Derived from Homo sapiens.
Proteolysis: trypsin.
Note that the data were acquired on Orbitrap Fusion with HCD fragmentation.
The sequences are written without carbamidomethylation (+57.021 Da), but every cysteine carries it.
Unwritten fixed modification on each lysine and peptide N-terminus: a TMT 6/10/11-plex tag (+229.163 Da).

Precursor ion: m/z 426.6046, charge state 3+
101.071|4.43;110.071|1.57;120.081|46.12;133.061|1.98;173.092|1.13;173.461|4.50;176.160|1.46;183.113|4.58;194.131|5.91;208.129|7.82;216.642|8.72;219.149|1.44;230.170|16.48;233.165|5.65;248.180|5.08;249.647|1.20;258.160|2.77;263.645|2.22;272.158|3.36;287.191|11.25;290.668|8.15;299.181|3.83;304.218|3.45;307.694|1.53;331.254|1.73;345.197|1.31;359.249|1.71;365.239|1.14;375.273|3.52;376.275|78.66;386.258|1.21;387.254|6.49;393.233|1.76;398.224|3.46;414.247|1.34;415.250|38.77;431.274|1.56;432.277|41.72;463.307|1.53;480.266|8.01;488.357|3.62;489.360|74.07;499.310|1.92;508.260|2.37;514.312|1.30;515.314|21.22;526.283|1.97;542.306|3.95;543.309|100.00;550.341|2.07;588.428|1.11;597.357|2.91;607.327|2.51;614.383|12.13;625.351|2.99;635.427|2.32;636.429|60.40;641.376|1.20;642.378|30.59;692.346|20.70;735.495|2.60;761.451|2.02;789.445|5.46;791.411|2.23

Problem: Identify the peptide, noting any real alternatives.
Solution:
1) GQQVFLK 99%

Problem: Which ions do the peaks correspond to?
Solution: imm(Q) = 101.071 | imm(F) = 120.081 | tag ion = 230.170 | b1 = 287.191 | y1-NH3 = 359.249 | y1 = 376.275 | a2 = 387.254 | b2-NH3 = 398.224 | b2 = 415.250 | y5²⁺ = 432.277 | y2 = 489.360 | a3 = 515.314 | b3-NH3 = 526.283 | b3 = 543.309 | a4 = 614.383 | b4-NH3 = 625.351 | y3 = 636.429 | b4 = 642.378 | y4 = 735.495 | a5 = 761.451 | b5 = 789.445

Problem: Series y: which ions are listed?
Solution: y1, y2, y3, y4 and y5.

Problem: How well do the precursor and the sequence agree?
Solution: The expected m/z is 426.6042, making the error +0.8 ppm.